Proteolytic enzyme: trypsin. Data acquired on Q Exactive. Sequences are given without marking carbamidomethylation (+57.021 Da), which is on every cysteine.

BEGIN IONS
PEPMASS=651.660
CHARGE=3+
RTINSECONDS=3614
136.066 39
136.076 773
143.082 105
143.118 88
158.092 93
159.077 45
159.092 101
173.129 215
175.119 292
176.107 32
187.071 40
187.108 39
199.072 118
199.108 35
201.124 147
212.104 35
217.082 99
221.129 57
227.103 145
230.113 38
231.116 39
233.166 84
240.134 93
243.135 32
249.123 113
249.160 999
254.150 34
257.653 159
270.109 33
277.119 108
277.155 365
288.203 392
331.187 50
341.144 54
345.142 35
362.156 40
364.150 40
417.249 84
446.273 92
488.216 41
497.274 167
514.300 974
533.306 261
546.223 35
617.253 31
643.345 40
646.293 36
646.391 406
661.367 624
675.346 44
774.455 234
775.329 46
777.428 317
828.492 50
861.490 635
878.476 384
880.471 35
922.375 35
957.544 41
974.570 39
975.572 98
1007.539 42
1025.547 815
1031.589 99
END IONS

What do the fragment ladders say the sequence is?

The precursor, m/z 651.660 with charge state 3+, has neutral mass 1951.958 Da.

y series (read from the C-terminus; start 19.018, water plus a proton):
y1 175.119: +156.101 = R
y2 288.203: +113.084 = L/I
y3 417.249: +129.046 = E
y4 514.300: +97.051 = P
y5 661.367: +147.067 = F
y6 774.455: +113.088 = L/I
y7 861.490: +87.035 = S
y8 974.570: +113.080 = L/I
y9 1031.589: +57.019 = G
Going from the last y ion to the whole peptide (MH+): 921.38 = an unread stretch

b ions in order from the N-terminus, measured from a proton (1.007):
b2 143.082: +142.075 = possibly A + A
b3 230.113: +87.031 = S
b ion 922.375: +692.262 = an unread stretch

Putting the steps together: [142.075 Da]S[692.262 Da]GLSLFPELR. This is not a full sequence. Leu and Ile weigh the same, so both are written L.

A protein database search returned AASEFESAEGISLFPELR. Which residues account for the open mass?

142.075: AA, 142.074 by calculation
692.262: EFESAE, 692.265 by calculation
Its calculated mass is 1951.953 Da, and the precursor gives 1951.958.

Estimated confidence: secure, 99%
Interpreted peaks:
| m/z | ion |
|---|---|
| 143.08 | b2 |
| 158.09 | y1-17 |
| 175.12 | y1 |
| 212.10 | b3-18 |
| 230.11 | b3 |
| 257.65 | y4^2 |
| 288.20 | y2 |
| 331.19 | y5^2 |
| 341.14 | b4-18 |
| 345.14 | internal-SAEG |
| 364.15 | internal-SEF |
| 417.25 | y3 |
| 488.22 | b5-18 |
| 497.27 | y4-17 |
| 514.30 | y4 |
| 617.25 | b6-18 |
| 661.37 | y5 |
| 774.46 | y6 |
| 775.33 | b8-18 |
| 861.49 | y7 |
| 922.38 | b9 |
| 957.54 | y8-17 |
| 974.57 | y8 |
| 1031.59 | y9 |